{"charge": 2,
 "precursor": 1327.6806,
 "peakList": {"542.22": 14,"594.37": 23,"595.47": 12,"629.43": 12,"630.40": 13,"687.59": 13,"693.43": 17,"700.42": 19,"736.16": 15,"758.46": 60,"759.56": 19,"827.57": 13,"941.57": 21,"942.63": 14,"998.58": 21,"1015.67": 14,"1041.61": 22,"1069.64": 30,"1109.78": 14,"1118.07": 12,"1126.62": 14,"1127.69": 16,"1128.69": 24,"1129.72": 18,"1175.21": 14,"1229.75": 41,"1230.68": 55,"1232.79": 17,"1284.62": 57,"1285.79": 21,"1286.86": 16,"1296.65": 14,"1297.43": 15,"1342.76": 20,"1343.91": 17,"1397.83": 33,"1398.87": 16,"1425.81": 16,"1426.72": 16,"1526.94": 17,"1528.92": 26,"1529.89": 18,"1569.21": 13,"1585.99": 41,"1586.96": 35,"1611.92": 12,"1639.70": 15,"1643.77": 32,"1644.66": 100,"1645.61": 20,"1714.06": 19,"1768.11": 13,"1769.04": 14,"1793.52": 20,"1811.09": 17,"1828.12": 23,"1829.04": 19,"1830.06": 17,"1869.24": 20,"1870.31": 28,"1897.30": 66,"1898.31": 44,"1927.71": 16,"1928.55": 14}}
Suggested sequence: [Formyl]-RVEESVVNQGWITLQEAGINLDR - 0.65; RVEES[Formyl]VVNQGWITLQEAGINLDR - 0.15
Too few site-determining ions to place the modification firmly.
Annotation (first sequence):
542.22  b4
629.43  b5
630.40  y5
687.59  y6
700.42  a6
758.46  y7
759.56  y7 M+1
827.57  b7
941.57  b8
942.63  b8 M+1
998.58  y9-NH3
1015.67  y9
1041.61  a9
1069.64  b9
1126.62  b10
1128.69  y10
1129.72  y10 M+1
1229.75  y11
1342.76  y12
1343.91  y12 M+1
1397.83  a12
1425.81  b12
1426.72  b12 M+1
1526.94  b13
1528.92  y13
1529.89  y13 M+1
1585.99  y14
1586.96  y14 M+1
1611.92  a14
1714.06  y15
1768.11  b15
1769.04  b15 M+1
1828.12  y16
1829.04  y16 M+1

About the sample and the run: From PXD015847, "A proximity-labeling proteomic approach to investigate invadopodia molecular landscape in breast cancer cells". Organism: Homo sapiens. Conditions of this sample: strain: MDA-MB-231; material: cells; extract: avidin pulldown of biotinylated proteins. The sample was digested using trypsin. Data were collected on LTQ Orbitrap Velos. Fragment masses are of low resolution, good to about 0.5 m/z.